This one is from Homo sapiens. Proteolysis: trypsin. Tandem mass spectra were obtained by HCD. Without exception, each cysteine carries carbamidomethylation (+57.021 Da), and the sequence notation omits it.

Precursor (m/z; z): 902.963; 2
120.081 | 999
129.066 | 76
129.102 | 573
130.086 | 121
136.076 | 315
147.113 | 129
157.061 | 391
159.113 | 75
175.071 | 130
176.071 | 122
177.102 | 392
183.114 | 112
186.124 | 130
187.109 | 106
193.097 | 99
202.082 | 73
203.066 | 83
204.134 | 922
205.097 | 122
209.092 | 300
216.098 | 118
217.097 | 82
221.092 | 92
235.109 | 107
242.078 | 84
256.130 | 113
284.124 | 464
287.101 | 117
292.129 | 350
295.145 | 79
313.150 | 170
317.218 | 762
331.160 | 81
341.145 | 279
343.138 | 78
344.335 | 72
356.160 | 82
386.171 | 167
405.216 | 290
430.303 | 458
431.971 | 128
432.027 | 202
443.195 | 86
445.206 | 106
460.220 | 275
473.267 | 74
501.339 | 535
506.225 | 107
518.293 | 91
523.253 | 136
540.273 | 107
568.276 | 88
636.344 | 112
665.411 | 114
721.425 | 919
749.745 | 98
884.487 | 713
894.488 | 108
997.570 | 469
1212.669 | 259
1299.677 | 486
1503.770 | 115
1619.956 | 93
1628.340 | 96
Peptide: N[+0.9840]SVGFSSQLYGYALLGK (0.99)
Mods: deamidation on N1 | Calculated monoisotopic mass: 1803.9043 Da | Intensity explained: 69% | Bond coverage: 12 of 16 | Taxon: Homo sapiens | Precursor neutral mass: 1803.911 Da | Residues the ladder does not order: N1-S2, G4-F5, S7-Q8, G11-Y12
Fragment matches: 147.11 y1+, 204.13 y2+, 317.22 y3+, 430.30 y4+, 501.34 y5+, 721.43 y7+, 884.49 y8+, 997.57 y9+, 1212.67 y11+, 1503.77 y14+, 203.07 b2+, 506.23 b5+, 129.10 y1-H2O+, 130.09 y1-NH3+, 186.12 y2-H2O+, 187.11 y2-NH3+, 284.12 b3-H2O+, 341.15 b4-H2O+, 175.07 a2+, 177.10 internal-GF-CO, 193.10 internal-YG-CO, 205.10 internal-GF, 216.10 internal-SQ, 217.10 internal-FS-H2O, 221.09 internal-YG, 235.11 internal-FS, 292.13 internal-GFS, 405.22 internal-QLY, 120.08 F immonium, 136.08 Y immonium